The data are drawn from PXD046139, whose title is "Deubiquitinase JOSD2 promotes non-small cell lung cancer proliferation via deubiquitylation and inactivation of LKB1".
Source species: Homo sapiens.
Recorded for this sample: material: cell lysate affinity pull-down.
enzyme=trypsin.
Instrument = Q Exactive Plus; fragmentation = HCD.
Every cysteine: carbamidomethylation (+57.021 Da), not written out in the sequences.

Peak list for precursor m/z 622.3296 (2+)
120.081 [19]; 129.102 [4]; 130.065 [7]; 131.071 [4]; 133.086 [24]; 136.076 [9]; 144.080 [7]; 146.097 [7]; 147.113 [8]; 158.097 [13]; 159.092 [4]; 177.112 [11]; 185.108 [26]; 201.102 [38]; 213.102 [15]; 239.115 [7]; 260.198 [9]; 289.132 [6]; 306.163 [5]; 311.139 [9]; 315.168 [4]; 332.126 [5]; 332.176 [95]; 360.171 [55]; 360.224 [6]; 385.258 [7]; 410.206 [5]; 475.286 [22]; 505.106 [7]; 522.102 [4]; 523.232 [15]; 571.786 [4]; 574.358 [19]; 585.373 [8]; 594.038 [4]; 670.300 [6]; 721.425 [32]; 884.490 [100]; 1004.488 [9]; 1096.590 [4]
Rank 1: [Delta:H(2)C(2)]-FWYFVSQLK (75%); else none of these (25%)
Precursor neutral mass: 1242.645 Da
Fragment annotation: 120.081 [immonium F], 129.102 [y1-H2O], 136.076 [immonium Y], 146.097 [a1], 147.113 [y1], 159.092 [immonium W], 260.198 [y2], 311.139 [int YF], 315.168 [int VSQ], 332.176 [a2], 360.171 [b2], 410.206 [int YFV], 475.286 [y4], 523.232 [b3], 574.358 [y5], 670.300 [b4], 721.425 [y6], 884.490 [y7]